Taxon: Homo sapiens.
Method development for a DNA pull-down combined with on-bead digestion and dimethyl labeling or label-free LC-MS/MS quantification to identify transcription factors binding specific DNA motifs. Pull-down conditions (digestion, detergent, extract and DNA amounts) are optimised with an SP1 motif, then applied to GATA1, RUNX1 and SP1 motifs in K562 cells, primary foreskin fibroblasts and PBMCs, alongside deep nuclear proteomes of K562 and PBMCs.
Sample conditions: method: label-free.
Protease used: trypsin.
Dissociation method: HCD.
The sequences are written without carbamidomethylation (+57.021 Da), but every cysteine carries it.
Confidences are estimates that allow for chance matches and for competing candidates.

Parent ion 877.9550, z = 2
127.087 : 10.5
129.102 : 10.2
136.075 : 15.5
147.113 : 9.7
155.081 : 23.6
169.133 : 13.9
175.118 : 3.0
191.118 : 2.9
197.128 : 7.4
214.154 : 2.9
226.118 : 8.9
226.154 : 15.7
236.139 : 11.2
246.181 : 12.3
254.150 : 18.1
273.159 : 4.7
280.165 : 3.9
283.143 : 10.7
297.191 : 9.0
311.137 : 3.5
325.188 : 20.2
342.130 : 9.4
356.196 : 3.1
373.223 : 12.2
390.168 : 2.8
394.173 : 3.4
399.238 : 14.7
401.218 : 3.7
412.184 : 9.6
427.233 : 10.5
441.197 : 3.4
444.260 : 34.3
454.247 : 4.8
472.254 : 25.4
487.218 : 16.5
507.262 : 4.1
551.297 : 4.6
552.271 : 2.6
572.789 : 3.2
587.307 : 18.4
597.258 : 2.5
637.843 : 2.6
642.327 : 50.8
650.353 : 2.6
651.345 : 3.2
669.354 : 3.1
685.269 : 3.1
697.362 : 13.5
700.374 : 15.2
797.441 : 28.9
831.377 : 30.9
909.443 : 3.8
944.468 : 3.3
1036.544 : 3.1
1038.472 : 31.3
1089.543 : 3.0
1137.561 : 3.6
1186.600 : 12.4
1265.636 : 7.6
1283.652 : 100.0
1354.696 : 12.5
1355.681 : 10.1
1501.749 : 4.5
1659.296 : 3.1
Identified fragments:
147.11: y1
246.18: y2
587.31: y5
797.44: y7
1089.54: y9
1186.60: y10
1283.65: y11
642.33: y11²⁺
1354.70: y12
1501.75: y13
155.08: b2
254.15: b3
401.22: b4
472.25: b5
129.10: y1-H2O
909.44: y8-NH3
236.14: b3-H2O
454.25: b5-H2O
551.30: b6-H2O
127.09: a2
226.15: a3
373.22: a4
444.26: a5
169.13: internal PV-CO
197.13: internal PV
342.13: internal PEN[Deamidated]
390.17: internal PYE
441.20: internal PEN[Deamidated]V
487.22: internal PPYE
136.08: immonium Y
Sequence: GPVFAPPYEPLPEN[Deamidated]VK [0.99]
Modifications: deamidation on N14
Formula: C84H123N17O24
Protein match: DNA topoisomerase 1 (TOP1, P11387)
Location: 224-239
Protein's organism: Homo sapiens
Measured neutral mass: 1753.895 Da
Residues the ladder does not order: G1-P2, Y8-E9, P10-L11, P12-N14